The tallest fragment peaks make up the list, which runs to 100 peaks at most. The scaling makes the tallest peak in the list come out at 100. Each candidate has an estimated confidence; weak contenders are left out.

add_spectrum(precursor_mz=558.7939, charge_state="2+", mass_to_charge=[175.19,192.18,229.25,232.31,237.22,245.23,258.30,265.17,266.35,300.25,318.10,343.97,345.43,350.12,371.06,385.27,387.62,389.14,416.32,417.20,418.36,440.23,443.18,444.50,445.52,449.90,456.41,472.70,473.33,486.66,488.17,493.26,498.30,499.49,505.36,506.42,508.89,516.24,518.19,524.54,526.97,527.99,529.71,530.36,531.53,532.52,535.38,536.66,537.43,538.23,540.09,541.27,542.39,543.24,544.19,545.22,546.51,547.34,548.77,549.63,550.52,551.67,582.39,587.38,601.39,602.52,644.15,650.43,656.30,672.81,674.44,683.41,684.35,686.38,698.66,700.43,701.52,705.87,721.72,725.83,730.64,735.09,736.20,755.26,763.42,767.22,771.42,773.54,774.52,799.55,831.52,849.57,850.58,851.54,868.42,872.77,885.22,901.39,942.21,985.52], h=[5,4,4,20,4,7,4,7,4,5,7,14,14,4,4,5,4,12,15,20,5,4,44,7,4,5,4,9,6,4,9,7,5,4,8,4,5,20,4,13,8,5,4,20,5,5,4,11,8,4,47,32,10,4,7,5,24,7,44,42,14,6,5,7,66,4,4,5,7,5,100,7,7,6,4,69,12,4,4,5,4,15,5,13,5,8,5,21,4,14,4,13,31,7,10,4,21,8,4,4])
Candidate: MGEVVANALGR
Probability: 0.99
Modifications: none
Calculated monoisotopic mass: 1115.5757 Da
Error: -2.2 ppm
Backbone bonds with an ion: 9 of 10
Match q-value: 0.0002
Measured neutral mass: 1115.573 Da
Assigned peaks: 175.19 = y1+, 232.31 = y2+, 318.10 = b3+, 345.43 = y3+, 389.14 = a4+, 416.32 = y4+, 417.20 = b4+, 418.36 = b4+ M+1, 498.30 = b5-H2O+, 516.24 = b5+, 530.36 = y5+, 531.53 = y5+ M+1, 587.38 = b6+, 601.39 = y6+, 602.52 = y6+ M+1, 700.43 = y7+, 701.52 = y7+ M+1, 799.55 = y8+, 868.42 = b9-NH3+, 985.52 = y10+

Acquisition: Organisms in this study: Bathymodiolus thermophilus and Bathymodiolus azoricus. Digestion: trypsin. Expect fragment mass errors of up to 0.5 m/z.